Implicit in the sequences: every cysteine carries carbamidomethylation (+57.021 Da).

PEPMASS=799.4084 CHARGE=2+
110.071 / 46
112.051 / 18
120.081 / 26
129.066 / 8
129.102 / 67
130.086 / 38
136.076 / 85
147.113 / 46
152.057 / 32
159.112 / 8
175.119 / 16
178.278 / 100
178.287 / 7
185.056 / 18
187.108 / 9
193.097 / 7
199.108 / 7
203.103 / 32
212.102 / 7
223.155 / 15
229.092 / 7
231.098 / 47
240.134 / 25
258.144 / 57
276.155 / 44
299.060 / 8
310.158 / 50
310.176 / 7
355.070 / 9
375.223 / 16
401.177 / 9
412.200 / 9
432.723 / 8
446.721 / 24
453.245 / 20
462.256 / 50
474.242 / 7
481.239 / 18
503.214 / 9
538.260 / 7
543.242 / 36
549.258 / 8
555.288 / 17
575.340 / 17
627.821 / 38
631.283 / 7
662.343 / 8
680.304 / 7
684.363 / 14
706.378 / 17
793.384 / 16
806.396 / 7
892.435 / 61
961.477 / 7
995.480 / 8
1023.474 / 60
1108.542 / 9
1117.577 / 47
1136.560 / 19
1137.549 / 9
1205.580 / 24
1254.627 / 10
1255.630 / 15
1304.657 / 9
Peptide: TELHGK[Biotin]MISVEK (0.90)
Modifications: biotinylation on K6
Chemical formula: C69H116N18O21S2
Matched intensity: 62%
Bond coverage: 10 of 11
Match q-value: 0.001
Residues whose order the peaks leave open: T1-E2
Matched peaks:
110.071 / 46 imm. H
112.051 / 18 unknown
120.081 / 26 unknown
129.066 / 8 unknown
129.102 / 67 y1-H2O
130.086 / 38 y1-NH3
136.076 / 85 unknown
147.113 / 46 y1
152.057 / 32 unknown
159.112 / 8 internal-SV-CO
175.119 / 16 unknown
178.278 / 100 unknown
178.287 / 7 unknown
185.056 / 18 unknown
187.108 / 9 internal-SV
193.097 / 7 unknown
199.108 / 7 unknown
203.103 / 32 a2
212.102 / 7 unknown
223.155 / 15 unknown
229.092 / 7 unknown
231.098 / 47 b2
240.134 / 25 unknown
258.144 / 57 y2-H2O
276.155 / 44 y2
299.060 / 8 unknown
310.158 / 50 unknown
310.176 / 7 unknown
355.070 / 9 unknown
375.223 / 16 y3
401.177 / 9 unknown
412.200 / 9 internal-GK[Biotin]
432.723 / 8 unknown
446.721 / 24 b6++
453.245 / 20 a4
462.256 / 50 y4
474.242 / 7 unknown
481.239 / 18 b4
503.214 / 9 unknown
538.260 / 7 b5
543.242 / 36 internal-GK[Biotin]M
549.258 / 8 internal-HGK[Biotin]
555.288 / 17 unknown
575.340 / 17 y5
627.821 / 38 y9++
631.283 / 7 unknown
662.343 / 8 internal-LHGK[Biotin]
680.304 / 7 internal-HGK[Biotin]M
684.363 / 14 y10++
706.378 / 17 y6
793.384 / 16 unknown
806.396 / 7 unknown
892.435 / 61 b6
961.477 / 7 unknown
995.480 / 8 a7
1023.474 / 60 b7
1108.542 / 9 unknown
1117.577 / 47 y8
1136.560 / 19 b8
1137.549 / 9 unknown
1205.580 / 24 b9-H2O
1254.627 / 10 y9
1255.630 / 15 unknown
1304.657 / 9 b10-H2O

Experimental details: The specimen is from Mus musculus. The proteins had been digested by trypsin. Acquisition details: instrument LTQ Orbitrap, fragmentation HCD.